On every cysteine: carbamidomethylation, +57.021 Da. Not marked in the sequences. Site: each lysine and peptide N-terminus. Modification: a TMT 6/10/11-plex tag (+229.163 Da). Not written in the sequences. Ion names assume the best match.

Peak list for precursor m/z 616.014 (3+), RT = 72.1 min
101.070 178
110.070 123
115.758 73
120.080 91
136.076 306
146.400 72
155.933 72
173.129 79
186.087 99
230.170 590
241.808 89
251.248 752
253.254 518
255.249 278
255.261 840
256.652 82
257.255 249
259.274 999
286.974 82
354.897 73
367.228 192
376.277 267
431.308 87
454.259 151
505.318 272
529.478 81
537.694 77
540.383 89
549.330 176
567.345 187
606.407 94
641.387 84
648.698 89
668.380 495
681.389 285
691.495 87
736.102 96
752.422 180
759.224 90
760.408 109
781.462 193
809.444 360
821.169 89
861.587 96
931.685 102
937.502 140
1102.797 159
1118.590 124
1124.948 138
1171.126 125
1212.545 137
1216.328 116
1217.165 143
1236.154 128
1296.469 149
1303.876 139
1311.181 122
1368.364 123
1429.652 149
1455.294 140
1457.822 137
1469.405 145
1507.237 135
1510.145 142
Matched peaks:
230.170,intact tag
668.380,y3
809.444,b6
136.076,Y immonium
681.389,b4
505.318,y2
376.277,y1
781.462,y4
367.228,b1
567.345,b3
752.422,b5
101.070,Q immonium
549.330,b3-H2O
454.259,b2
937.502,b7
110.070,H immonium
Rank 1: HSINAGQQIYEK
Probability correct: 99%
PTMs: only the fixed ones
Molecular formula: C76[13C]8H134N20[15N]2O24
Monoisotopic mass: 1845.0150 Da
Bonds covered: 11 of 11

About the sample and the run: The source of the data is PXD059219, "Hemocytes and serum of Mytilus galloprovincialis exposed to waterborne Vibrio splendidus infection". The origin of the sample is Mytilus galloprovincialis. Conditions of this sample: run type: fraction series; material: hemocytes; tmt mix: 5 control and 5 Vibrio splendidus infected pools; fraction: high pH fraction 5. Protein digestion was performed with trypsin. The peptides were measured on LTQ Orbitrap Elite.